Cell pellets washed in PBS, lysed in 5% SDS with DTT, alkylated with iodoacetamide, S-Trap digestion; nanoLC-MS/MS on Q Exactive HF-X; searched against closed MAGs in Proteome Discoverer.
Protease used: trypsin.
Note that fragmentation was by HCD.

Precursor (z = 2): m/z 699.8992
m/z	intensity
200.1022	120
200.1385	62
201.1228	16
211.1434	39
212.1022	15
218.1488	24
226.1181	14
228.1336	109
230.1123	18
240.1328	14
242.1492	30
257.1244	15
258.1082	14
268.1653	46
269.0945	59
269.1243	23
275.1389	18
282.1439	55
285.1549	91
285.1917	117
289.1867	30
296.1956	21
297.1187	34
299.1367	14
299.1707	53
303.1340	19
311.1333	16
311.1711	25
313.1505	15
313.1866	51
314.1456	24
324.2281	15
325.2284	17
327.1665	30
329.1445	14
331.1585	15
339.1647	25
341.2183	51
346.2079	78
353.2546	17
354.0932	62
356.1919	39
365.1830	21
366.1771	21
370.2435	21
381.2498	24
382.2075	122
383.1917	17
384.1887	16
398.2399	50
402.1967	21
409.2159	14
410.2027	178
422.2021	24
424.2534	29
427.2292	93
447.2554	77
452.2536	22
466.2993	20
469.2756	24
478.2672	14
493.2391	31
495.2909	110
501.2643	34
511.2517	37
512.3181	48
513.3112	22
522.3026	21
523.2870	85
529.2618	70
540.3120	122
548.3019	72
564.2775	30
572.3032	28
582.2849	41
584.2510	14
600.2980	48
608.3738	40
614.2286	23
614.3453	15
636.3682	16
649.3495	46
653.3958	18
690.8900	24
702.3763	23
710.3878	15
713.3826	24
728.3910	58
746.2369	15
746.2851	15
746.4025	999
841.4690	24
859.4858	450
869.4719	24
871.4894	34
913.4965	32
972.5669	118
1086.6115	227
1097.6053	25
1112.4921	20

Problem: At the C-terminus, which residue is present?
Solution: Lysine, symbol K.

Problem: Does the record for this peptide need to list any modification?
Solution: No modification to report.

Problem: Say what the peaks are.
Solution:
- y2 +AK, 218.1488
- y3 +A, 289.1867
- y4 +G, 346.2079
- y5 +T, 447.2554
- y6 +T, 548.3019
- y7 +T, 649.3495
- y8 +P, 746.4025
- y9 +I, 859.4858
- y10 +I, 972.5669
- y11 +N, 1086.6115
- b3 +AAG, 200.1022
- b4 +L, 313.1866
- b5 +N, 427.2292
- b6 +I, 540.3120
- b7 +I, 653.3958
- y2-H2O, 200.1385
- y2-NH3, 201.1228
- y8-H2O, 728.3910
- y9-H2O, 841.4690
- b5-H2O, 409.2159
- b5-NH3, 410.2027
- b6-H2O, 522.3026
- b6-NH3, 523.2870
- b7-NH3, 636.3682
- a4, 285.1917
- a6, 512.3181
- p-H2O(2+), 690.8900
- int(IP), 211.1434
- int(TGA-H2O), 212.1022
- int(LN), 228.1336
- int(TGA), 230.1123
- int(AGL), 242.1492
- int(GLN), 285.1549
- int(IIP), 324.2281
- int(TTGA), 331.1585
- int(LNI), 341.2183
- int(AGLN), 356.1919
- int(GLNI), 398.2399
- int(PTTTGA), 529.2618

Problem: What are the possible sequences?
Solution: AAGLNIIPTTTGAAK (prob. 0.99)

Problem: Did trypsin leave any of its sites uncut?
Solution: Missed sites: 0.

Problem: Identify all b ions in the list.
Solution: b3, b4, b5, b6 and b7.

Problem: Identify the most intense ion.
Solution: The peak at m/z 746.4025 comes from y8, that is, the last 8 residues (PTTTGAAK), charge 1+.